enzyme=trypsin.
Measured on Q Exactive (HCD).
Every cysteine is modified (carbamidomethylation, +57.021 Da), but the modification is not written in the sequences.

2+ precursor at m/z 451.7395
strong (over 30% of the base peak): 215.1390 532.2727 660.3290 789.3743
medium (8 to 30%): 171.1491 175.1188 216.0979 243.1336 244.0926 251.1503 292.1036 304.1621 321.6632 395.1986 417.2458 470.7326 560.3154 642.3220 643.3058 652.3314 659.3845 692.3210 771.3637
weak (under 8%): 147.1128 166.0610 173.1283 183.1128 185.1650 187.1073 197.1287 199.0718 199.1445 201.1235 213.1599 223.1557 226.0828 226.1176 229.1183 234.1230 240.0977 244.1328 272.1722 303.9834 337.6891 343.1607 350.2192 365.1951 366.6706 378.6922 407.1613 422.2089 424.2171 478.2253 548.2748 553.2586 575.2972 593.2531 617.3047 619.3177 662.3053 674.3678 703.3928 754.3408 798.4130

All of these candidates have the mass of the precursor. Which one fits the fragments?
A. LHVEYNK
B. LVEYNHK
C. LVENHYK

A

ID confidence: secure, 99%
Ions assigned: 147.1128: y(1), 223.1557: a(2), 244.1328: y(2)-NH3, 251.1503: b(2), 321.6632: b(5)++, 350.2192: b(3), 378.6922: b(6)++, 395.1986: y(6)++, 424.2171: y(3), 553.2586: y(4), 642.3220: b(5), 652.3314: y(5), 771.3637: y(6)-H2O, 789.3743: y(6)